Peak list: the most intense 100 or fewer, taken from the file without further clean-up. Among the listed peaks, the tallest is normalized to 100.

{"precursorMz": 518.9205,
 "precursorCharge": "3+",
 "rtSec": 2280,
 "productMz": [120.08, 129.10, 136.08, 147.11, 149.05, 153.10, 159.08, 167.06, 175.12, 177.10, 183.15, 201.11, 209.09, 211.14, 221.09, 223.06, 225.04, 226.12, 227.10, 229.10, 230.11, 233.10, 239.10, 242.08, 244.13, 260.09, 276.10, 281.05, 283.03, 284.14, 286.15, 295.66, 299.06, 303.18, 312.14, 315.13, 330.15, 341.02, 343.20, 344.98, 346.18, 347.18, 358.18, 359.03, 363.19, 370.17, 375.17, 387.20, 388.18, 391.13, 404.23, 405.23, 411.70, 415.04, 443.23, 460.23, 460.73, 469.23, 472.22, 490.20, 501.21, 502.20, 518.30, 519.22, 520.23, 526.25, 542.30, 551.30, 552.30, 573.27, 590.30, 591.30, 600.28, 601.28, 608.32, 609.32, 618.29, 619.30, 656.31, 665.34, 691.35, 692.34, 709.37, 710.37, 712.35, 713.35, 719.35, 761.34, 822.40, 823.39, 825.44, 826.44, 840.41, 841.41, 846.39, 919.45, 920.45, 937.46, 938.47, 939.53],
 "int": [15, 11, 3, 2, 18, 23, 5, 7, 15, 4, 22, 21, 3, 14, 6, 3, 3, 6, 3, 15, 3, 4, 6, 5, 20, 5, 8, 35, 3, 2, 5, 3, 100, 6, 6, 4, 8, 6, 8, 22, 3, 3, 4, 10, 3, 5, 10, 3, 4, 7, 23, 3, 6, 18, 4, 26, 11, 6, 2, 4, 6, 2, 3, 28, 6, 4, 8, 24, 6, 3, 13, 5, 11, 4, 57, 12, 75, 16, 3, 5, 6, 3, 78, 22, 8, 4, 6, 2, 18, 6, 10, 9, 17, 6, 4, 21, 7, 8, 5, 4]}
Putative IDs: {"KDSGMVPMTGFTQR": "99%"}
Modifications: none
Formula: C65H107N19O21S2
Precursor error: +4.3 ppm
Intensity explained: 60%
Species: Homo sapiens
Fragment matches:
709.37	y6
618.29	b6
608.32	y5
460.23	y8-H2O(2+)
551.30	y4
404.23	y3
710.37	y6 isotope
201.11	PM-CO internal
919.45	y8-H2O
244.13	b2
822.40	y7-H2O
840.41	y7
619.30	b6 isotope
120.08	immonium F
175.12	y1
229.10	PM internal
590.30	a6
609.32	y5 isotope
600.28	b6-H2O
460.73	y8-H2O(2+) isotope
375.17	SGMV internal
276.10	SGM internal
330.15	PMT internal
937.46	y8
391.13	DSGM internal
920.45	y8-H2O isotope
303.18	y2
312.14	PMT-H2O internal
226.12	b2-H2O
469.23	y8(2+)
411.70	y7-H2O(2+)
823.39	y7-H2O isotope
691.35	y6-H2O
501.21	b5-H2O
841.41	y7 isotope
552.30	y4 isotope
260.09	DSG internal
159.08	TG internal
938.47	y8 isotope
242.08	DSG-H2O internal
286.15	y2-NH3
370.17	b4-H2O
388.18	b4
846.39	b8
233.10	MT internal
358.18	b7(2+)
387.20	y3-NH3
227.10	b2-NH3
295.66	y5-H2O(2+)
692.34	y6-NH3
656.31	y12(2+)
405.23	y3 isotope
346.18	y6-H2O(2+)
230.11	TQ internal
502.20	b5-NH3

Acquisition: Source organism: Homo sapiens. Digest: trypsin. Fragmented by HCD.